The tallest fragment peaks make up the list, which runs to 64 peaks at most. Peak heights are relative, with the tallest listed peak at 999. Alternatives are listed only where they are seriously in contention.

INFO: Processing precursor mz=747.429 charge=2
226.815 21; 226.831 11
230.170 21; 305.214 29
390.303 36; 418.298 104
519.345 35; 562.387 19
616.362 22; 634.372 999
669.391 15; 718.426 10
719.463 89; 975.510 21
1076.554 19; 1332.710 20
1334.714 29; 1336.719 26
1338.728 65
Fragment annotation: 975.510 = y9 | 1076.554 = y10 | 418.298 = b1 | 519.345 = b2 | 390.303 = a1 | 305.214 = whole tag
Top candidate: [TMTpro]-ITPGMLMASLR
Confidence in the match: uncertain, 60%
Other possibilities: none found

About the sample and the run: Proteolysis: trypsin. Mass spectrometer: Orbitrap Fusion Lumos.